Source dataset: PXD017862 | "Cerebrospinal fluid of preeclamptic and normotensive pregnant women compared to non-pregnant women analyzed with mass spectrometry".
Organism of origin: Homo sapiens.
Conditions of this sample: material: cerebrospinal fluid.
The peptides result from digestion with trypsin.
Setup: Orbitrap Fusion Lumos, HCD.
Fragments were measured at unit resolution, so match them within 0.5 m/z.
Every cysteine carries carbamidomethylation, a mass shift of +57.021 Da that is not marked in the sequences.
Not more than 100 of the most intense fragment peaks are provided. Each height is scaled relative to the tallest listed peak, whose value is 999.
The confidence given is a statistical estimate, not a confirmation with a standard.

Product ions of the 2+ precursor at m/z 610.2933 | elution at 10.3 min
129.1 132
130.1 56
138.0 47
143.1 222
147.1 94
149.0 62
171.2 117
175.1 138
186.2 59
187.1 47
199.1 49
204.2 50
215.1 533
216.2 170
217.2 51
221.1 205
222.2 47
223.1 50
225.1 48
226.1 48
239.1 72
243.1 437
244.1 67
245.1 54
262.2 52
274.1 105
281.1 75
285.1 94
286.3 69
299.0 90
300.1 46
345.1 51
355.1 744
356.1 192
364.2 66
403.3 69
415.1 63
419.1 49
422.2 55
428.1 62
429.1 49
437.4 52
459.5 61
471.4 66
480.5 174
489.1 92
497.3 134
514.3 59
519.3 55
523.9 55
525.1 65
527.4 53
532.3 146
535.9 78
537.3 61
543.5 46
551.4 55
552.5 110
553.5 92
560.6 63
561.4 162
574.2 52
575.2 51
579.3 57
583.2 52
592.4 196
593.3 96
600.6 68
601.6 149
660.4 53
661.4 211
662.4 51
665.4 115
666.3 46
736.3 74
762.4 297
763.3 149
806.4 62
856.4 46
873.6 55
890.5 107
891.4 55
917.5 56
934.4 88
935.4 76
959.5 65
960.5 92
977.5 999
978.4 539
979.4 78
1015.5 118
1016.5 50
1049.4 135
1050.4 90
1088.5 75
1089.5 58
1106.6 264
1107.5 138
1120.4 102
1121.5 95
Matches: {"IESQTQ(+0.98)EEVR": 0.98}
Modified residues: deamidation on Q6
Elemental formula: C49H82N14O22
Monoisotopic mass: 1218.5728 Da
Precursor mass error: -0.6 ppm
Explained intensity: 40%
Taxon: Homo sapiens
Neutral mass: 1218.572 Da
Annotation:
| m/z | ion |
|---|---|
| 175.1 | y1 |
| 215.1 | a2 |
| 225.1 | b2-H2O |
| 243.1 | b2 |
| 274.1 | y2 |
| 403.3 | y3 |
| 514.3 | y4-H2O |
| 532.3 | y4 |
| 601.6 | p-H2O++ |
| 660.4 | a6 |
| 661.4 | y5 |
| 662.4 | y5 M+1 |
| 762.4 | y6 |
| 763.3 | y6 M+1 |
| 890.5 | y7 |
| 891.4 | y7 M+1 |
| 959.5 | y8-H2O |
| 977.5 | y8 |
| 978.4 | y8 M+1 |
| 1088.5 | y9-H2O |
| 1106.6 | y9 |
| 1107.5 | y9 M+1 |